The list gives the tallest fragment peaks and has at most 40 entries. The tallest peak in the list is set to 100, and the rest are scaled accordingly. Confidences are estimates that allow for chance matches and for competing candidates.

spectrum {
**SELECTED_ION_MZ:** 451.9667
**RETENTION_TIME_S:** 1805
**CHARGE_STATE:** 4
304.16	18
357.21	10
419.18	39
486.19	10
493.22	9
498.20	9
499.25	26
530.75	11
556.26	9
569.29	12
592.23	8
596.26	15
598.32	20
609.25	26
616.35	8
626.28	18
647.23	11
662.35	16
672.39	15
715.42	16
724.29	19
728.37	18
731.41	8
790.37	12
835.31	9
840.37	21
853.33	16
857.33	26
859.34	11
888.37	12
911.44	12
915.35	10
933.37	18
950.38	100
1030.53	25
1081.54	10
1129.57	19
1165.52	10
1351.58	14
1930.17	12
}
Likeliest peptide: IKDPDASKPEDW[Trp->Kynurenin]DER
How sure: good
Modifications: oxidation to kynurenine on W12; Monoisotopic mass: 1803.8275 Da; Share of listed intensity explained: 50%; Measured neutral mass: 1803.838 Da; Stretches of unproven order: I1-D3, S7-K8, E14-R15
Peak assignments:
304.16 y2
419.18 y3
609.25 y4
724.29 y5
853.33 y6
950.38 y7
1165.52 y9
1351.58 y11
357.21 b3
569.29 b5
1081.54 b10
592.23 y4-NH3
835.31 y6-H2O
933.37 y7-NH3
499.25 internal PDASK
647.23 internal PEDW[Trp->Kynurenin]D

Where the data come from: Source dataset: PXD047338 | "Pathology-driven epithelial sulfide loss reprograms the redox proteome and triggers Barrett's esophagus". The sample material stems from Homo sapiens. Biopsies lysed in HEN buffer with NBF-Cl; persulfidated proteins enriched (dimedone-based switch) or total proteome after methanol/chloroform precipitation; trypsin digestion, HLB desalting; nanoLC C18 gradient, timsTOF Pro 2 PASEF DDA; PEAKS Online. Conditions of this sample: material: esophageal biopsy. Digest: trypsin. Which instrument? timsTOF Pro 2.